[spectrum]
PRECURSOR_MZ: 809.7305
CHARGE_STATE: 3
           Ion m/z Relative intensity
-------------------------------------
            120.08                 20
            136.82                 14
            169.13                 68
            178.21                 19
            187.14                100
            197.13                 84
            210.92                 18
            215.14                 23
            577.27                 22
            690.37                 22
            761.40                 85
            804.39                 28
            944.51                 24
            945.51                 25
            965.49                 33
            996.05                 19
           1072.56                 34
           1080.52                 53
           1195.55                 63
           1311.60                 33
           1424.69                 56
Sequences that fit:
1) MNPQHTIPTIVDDGFALWESR	90%
Mods: none; Theoretical neutral mass: 2426.1689 Da; Precursor error: +0.3 ppm; Share of listed intensity explained: 39%; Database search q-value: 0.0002; Measured neutral mass: 2426.170 Da; Order not fixed by the main ion series: M1-V11, G14-F15, W18-R21
Identified fragments: 120.08: F immonium, 577.27: y4, 690.37: y5, 761.40: y6, 804.39: b7-18, 965.49: y8, 1080.52: y9, 1195.55: y10

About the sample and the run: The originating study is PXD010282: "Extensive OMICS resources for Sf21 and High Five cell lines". Organisms in this study: Spodoptera frugiperda and Trichoplusia ni. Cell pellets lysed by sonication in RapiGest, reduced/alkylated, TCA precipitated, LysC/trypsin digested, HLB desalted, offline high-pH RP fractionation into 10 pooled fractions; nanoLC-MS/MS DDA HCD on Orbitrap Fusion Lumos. Conditions of this sample: strain: High Five; material: cells; extract: tryptic peptides, high pH reversed-phase prefractionated; method: MaxQuant Andromeda peak list, HCD FTMS. Proteins were subjected to digestion with trypsin. Charge deconvolution was applied to those fragments whose charge was readable.